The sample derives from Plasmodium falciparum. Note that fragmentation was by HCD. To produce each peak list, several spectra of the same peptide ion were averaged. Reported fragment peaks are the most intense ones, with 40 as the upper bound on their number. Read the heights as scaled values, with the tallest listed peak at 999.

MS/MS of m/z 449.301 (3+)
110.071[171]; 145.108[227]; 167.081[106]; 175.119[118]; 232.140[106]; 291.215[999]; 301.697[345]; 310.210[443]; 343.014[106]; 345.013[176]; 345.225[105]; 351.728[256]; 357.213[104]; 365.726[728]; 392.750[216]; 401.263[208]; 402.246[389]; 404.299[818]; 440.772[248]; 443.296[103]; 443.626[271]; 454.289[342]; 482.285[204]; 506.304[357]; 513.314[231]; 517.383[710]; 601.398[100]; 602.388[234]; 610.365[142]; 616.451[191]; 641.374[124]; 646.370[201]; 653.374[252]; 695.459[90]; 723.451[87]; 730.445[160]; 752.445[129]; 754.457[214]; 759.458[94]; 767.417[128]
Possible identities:
  [iTRAQ4plex]-K[iTRAQ4plex]ANQVLLK[iTRAQ4plex] (high, 99%)
Modified residues: an iTRAQ 4-plex tag on the N-terminus, an iTRAQ 4-plex tag on K1 and an iTRAQ 4-plex tag on K8; Formula: C53[13C]9H112N15[15N]3O14; Calculated monoisotopic mass: 1344.8818 Da; Bond coverage: 5 of 7
Fragment assignments:
291.215  y1
404.299  y2
517.383  y3
616.451  y4
602.388  b3
301.697  b3^2+
730.445  b4
365.726  b4^2+
357.213  b4-NH3^2+
443.296  p-H2O^3+
443.626  p-NH3^3+
145.108  cleaved tag